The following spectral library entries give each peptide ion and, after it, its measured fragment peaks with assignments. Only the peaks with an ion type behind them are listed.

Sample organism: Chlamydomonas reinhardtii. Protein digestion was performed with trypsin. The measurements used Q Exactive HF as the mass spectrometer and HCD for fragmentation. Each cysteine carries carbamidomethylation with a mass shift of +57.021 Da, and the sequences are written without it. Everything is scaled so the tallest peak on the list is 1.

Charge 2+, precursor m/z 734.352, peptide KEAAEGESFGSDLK
<pre>
  <peak mz="101.108" i="0.088"/> (a1)
  <peak mz="102.055" i="0.040"/> (imm(E))
  <peak mz="115.087" i="0.049"/> (int. AA-28)
  <peak mz="120.081" i="0.167"/> (imm(F))
  <peak mz="129.102" i="1.000"/> (y1-18)
  <peak mz="130.087" i="0.295"/> (y1-17)
  <peak mz="143.082" i="0.066"/> (int. AA)
  <peak mz="147.113" i="0.334"/> (y1)
  <peak mz="173.092" i="0.053"/> (int. EA-28)
  <peak mz="187.072" i="0.068"/> (int. EG)
  <peak mz="201.087" i="0.110"/> (int. EA)
  <peak mz="205.097" i="0.072"/> (int. FG)
  <peak mz="240.134" i="0.221"/> (b2-18)
  <peak mz="241.118" i="0.052"/> (b2-17)
  <peak mz="258.109" i="0.044"/> (int. AEG)
  <peak mz="258.144" i="0.044"/> (b2)
  <peak mz="260.088" i="0.056"/> (int. GSD)
  <peak mz="260.197" i="0.271"/> (y2)
  <peak mz="312.156" i="0.070"/> (b3-17)
  <peak mz="329.183" i="0.040"/> (b3)
  <peak mz="375.224" i="0.051"/> (y3)
  <peak mz="407.156" i="0.053"/> (int. FGSD)
  <peak mz="462.260" i="0.042"/> (y4)
  <peak mz="519.276" i="0.153"/> (y5)
  <peak mz="666.345" i="0.055"/> (y6)
  <peak mz="753.374" i="0.114"/> (y7)
  <peak mz="784.351" i="0.039"/> (b8-18)
  <peak mz="939.440" i="0.068"/> (y9)
</pre>
ID confidence: 99%

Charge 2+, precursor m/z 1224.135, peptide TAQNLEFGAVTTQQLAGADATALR
<pre>
  <peak mz="173.093" i="0.132"/> (b2)
  <peak mz="175.119" i="0.660"/> (y1)
  <peak mz="200.103" i="0.251"/> (int. AQ)
  <peak mz="228.134" i="0.232"/> (int. NL)
  <peak mz="243.109" i="0.208"/> (int. QN)
  <peak mz="288.204" i="0.143"/> (y2)
  <peak mz="301.150" i="0.215"/> (b3)
  <peak mz="314.147" i="0.155"/> (int. AQN)
  <peak mz="339.167" i="0.170"/> (int. NLE-18)
  <peak mz="357.178" i="0.164"/> (int. NLE)
  <peak mz="359.239" i="0.178"/> (y3)
  <peak mz="398.170" i="0.141"/> (b4-17)
  <peak mz="415.194" i="0.168"/> (b4)
  <peak mz="514.292" i="0.128"/> (y5-17)
  <peak mz="528.276" i="0.249"/> (b5)
  <peak mz="531.326" i="1.000"/> (y5)
  <peak mz="646.348" i="0.243"/> (y6)
  <peak mz="774.411" i="0.363"/> (y8)
  <peak mz="845.447" i="0.295"/> (y9)
  <peak mz="958.535" i="0.169"/> (y10)
  <peak mz="1315.694" i="0.203"/> (y13)
  <peak mz="1416.729" i="0.613"/> (y14)
  <peak mz="1515.818" i="0.349"/> (y15)
  <peak mz="1643.864" i="0.862"/> (y17)
  <peak mz="1790.930" i="0.683"/> (y18)
  <peak mz="1919.987" i="0.252"/> (y19)
</pre>
ID confidence: 99%